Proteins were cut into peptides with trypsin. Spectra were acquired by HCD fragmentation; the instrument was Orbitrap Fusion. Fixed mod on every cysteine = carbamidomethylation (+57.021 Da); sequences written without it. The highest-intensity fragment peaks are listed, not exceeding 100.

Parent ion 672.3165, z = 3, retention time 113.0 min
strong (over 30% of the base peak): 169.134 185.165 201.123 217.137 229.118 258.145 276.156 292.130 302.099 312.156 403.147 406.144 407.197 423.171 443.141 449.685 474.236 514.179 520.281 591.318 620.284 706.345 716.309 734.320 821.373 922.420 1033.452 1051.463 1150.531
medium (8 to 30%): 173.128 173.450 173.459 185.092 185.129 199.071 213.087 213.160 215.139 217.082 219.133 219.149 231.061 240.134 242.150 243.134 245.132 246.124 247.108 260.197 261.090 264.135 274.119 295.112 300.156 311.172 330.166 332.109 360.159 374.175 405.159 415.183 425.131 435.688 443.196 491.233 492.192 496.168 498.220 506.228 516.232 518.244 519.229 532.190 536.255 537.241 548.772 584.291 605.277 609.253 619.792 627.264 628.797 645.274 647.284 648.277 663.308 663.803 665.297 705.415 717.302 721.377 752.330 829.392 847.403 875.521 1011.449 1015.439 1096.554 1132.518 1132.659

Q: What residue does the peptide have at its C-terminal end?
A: Lysine, symbol K.

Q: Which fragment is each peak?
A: 276.16 is y2, 407.20 is y3, 520.28 is y4, 591.32 is y5, 706.35 is y6, 821.37 is y7, 922.42 is y8, 1051.46 is y9, 1150.53 is y10, 292.13 is b2, 423.17 is b3, 536.26 is b4, 665.30 is b5, 752.33 is b6, 258.15 is y2-H2O, 1033.45 is y9-H2O, 1132.52 is y10-H2O, 274.12 is b2-H2O, 405.16 is b3-H2O, 406.14 is b3-NH3, 518.24 is b4-H2O, 519.23 is b4-NH3, 647.28 is b5-H2O, 648.28 is b5-NH3, 734.32 is b6-H2O, 847.40 is b7-H2O, 264.14 is a2, 173.13 is int. SI-CO, 185.13 is int. AL, 185.17 is int. IV-CO, 199.07 is int. ES-H2O, 201.12 is int. SI, 213.16 is int. IV, 215.14 is int. LE-CO, 217.08 is int. ES, 217.14 is int. ML-CO, 229.12 is int. VE, 231.06 is int. DD, 243.13 is int. LE, 245.13 is int. ML, 261.09 is int. ME, 295.11 is int. YM, 300.16 is int. DAL, 302.10 is int. DDA, 312.16 is int. LES-H2O, 330.17 is int. LES, 332.11 is int. TDD, 374.18 is int. MLE, 403.15 is int. TDDA, 415.18 is int. DDAL, 537.24 is int. YMLE

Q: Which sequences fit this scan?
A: QYMLESIVETDDALMEK (prob. 0.99)

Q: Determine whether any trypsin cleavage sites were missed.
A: Missed cleavages: none.